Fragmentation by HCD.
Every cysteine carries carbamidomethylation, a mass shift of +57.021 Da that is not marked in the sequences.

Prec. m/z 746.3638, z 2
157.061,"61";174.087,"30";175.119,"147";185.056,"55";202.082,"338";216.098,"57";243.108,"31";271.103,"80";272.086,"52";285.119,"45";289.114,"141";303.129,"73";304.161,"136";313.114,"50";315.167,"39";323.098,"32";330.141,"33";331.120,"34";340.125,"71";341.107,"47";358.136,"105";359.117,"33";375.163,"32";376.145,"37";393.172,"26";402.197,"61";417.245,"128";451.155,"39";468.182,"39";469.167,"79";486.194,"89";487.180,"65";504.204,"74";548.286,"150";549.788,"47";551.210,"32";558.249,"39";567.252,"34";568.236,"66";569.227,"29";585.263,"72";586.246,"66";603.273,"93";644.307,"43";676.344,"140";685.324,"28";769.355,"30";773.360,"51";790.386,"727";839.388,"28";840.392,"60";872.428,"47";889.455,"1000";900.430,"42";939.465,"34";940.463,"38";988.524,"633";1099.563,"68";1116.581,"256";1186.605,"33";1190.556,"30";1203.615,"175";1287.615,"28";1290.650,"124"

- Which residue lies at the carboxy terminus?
  It is arginine (R).

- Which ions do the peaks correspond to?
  {"175.119": "y1+ +R", "304.161": "y2+ +E", "417.245": "y3+ +L", "548.286": "y4+ +M", "676.344": "y5+ +Q", "790.386": "y6+ +N", "889.455": "y7+ +V", "988.524": "y8+ +V", "1116.581": "y9+ +Q", "1203.615": "y10+ +S", "1290.650": "y11+ +S", "202.082": "b2+ +SN", "289.114": "b3+ +S", "376.145": "b4+ +S", "504.204": "b5+ +Q", "603.273": "b6+ +V", "773.360": "y6-NH3+", "872.428": "y7-NH3+", "1099.563": "y9-NH3+", "549.788": "y9-H2O++", "185.056": "b2-NH3+", "271.103": "b3-H2O+", "272.086": "b3-NH3+", "358.136": "b4-H2O+", "359.117": "b4-NH3+", "486.194": "b5-H2O+", "487.180": "b5-NH3+", "585.263": "b6-H2O+", "586.246": "b6-NH3+", "174.087": "a2+", "216.098": "internal SQ", "243.108": "internal NQ", "285.119": "internal SSQ-H2O", "303.129": "internal SSQ", "315.167": "internal SQV", "402.197": "internal SSQV"}

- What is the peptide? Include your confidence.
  {"SNSSQVVNQMLER": "99%"}